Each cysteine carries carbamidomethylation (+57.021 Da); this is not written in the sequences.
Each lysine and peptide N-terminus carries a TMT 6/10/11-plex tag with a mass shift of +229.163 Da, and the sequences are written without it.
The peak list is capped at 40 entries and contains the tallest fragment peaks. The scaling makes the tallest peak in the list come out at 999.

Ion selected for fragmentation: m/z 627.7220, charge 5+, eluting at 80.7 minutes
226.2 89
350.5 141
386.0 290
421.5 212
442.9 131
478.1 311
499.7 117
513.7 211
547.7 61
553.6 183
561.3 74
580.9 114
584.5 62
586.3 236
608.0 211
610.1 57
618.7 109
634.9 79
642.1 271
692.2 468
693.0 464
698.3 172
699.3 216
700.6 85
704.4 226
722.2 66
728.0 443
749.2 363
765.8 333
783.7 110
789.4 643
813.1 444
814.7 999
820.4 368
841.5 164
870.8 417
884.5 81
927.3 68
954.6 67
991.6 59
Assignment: VEQIAAIAQELNELDYYDSHNVNTR - 0.90
Monoisotopic mass: 3133.5519 Da; Explained intensity: 65%; Backbone bonds with an ion: 13 of 24; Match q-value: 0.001; Protein: Alpha-actinin-4 (ACTN4, O43707); Residues: 470-494; Protein's organism: Homo sapiens; Precursor neutral mass: 3133.574 Da
Fragment annotation: 789.4 y20^3; 692.2 y11^2; 813.1 y13^2 or y21^3; 728.0 y18^3; 870.8 y14^2; 820.4 b13^2; 749.2 y12^2; 765.8 y19^3; 386.0 b5^2; 642.1 b10^2; 586.3 b3; 704.4 y17^3; 699.3 b4; 421.5 b6^2; 553.6 y9^2; 841.5 b6; 350.5 b4^2; 499.7 y12^3; 580.9 y14^3; 618.7 y15^3; 634.9 y10^2; 927.3 y15^2; 954.6 b7; 991.6 y16^2

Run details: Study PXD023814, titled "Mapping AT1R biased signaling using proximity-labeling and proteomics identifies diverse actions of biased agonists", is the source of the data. Species sampled: Homo sapiens. Sample details: material: cells (streptavidin-enriched proximity-labeled proteins); genotype: doxycycline-inducible AT1R-APEX overexpression; extract: biotin-streptavidin enrichment; method: TMT multiplexed labeling, Orbitrap. The protease used was trypsin. Tandem mass spectra were obtained by CID. The fragment scans are low resolution (about ±0.5 m/z).